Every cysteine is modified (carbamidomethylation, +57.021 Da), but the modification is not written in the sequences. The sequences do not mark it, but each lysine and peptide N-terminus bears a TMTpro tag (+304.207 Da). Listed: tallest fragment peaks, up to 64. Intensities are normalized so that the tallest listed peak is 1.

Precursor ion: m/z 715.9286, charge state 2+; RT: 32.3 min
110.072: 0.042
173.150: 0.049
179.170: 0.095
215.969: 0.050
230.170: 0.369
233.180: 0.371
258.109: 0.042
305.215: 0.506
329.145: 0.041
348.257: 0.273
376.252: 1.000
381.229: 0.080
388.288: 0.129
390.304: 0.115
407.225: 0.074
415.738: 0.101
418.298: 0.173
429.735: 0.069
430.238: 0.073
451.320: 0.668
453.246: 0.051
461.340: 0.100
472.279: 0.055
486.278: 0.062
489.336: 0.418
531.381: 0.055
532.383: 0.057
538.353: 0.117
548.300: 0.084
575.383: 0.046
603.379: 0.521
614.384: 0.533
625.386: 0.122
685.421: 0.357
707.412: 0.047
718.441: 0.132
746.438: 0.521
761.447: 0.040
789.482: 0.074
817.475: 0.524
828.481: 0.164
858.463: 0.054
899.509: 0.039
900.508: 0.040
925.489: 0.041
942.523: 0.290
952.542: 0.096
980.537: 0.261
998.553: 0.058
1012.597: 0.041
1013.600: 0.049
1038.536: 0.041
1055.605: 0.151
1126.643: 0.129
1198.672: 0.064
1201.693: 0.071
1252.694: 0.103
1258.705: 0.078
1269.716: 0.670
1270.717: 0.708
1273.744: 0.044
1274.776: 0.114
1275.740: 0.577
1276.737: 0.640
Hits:
1. AINE[Methyl]AYK (fairly high, 90%)
Mods: methylation on E4
Chemical formula: C53[13C]14H109N11[15N]4O18
Calculated mass: 1429.8426 Da
Precursor error: +0.0 ppm
Matched intensity: 53%
Backbone bonds with an ion: 6 of 6
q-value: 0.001
Observed mass: 1429.843 Da
Ions assigned: 451.320: y(1)+, 614.384: y(2)+, 685.421: y(3)+, 828.481: y(4)+, 942.523: y(5)+, 1055.605: y(6)+, 376.252: b(1)+, 489.336: b(2)+, 603.379: b(3)+, 746.438: b(4)+, 817.475: b(5)+, 980.537: b(6)+, 925.489: y(5)-NH3+, 348.257: a(1)+, 461.340: a(2)+, 575.383: a(3)+, 718.441: a(4)+, 789.482: a(5)+, 952.542: a(6)+, 707.412: parent-NH3++, 258.109: internal-NE[Methyl], 329.145: internal-NE[Methyl]A, 305.215: intact tag

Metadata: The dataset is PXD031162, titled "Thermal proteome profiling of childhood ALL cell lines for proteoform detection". The specimen is from Homo sapiens. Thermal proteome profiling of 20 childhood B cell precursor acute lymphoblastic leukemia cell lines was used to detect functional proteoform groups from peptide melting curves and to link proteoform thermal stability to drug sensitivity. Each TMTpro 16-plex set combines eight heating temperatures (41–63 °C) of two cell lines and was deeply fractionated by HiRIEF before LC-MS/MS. The sample: material: cells; health: childhood B cell precursor acute lymphoblastic leukemia; extract: soluble protein after heat treatment; fraction: 56. Proteins were cut into peptides with trypsin. These are HCD spectra acquired on Q Exactive HF.